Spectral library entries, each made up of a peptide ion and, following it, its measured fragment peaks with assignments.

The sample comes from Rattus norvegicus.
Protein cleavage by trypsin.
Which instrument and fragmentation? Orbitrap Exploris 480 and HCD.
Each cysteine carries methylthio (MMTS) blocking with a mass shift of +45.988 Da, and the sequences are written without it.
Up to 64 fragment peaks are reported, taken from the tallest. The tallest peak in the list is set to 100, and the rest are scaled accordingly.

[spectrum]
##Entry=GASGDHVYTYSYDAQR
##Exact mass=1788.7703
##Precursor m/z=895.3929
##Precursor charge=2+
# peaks
1166.510; 100 [y9]
624.276; 48 [b7]
1265.586; 40 [y10]
525.203; 37 [b6]
1003.450; 33 [y8]
886.397; 29 [prec-H2O++]
596.277; 26 [a7]
374.214; 24 [y3]
902.407; 21 [y7]
886.875; 20 [prec-NH3++]
787.340; 16 [b8]
831.368; 15 [y14++]
701.818; 13 [y11++]
497.209; 11 [a6]
739.330; 11 [y6]
1402.656; 9 [y11]
1416.576; 8 [b13]
110.071; 8 [imm. H]
175.118; 7 [y1]
652.306; 7 [y5]
888.382; 7 [b9]
237.134; 6 [internal HV]
1166.177; 6
507.196; 6 [b6-H2O]
877.874; 5
489.241; 5 [y4]
903.399; 5
867.371; 5
1149.443; 5
1417.559; 4
870.378; 4 [b9-H2O]
209.141; 4 [internal HV-CO]
496.217; 4
145.199; 4
173.507; 3
191.237; 3
563.523; 3
Reliability: 0.99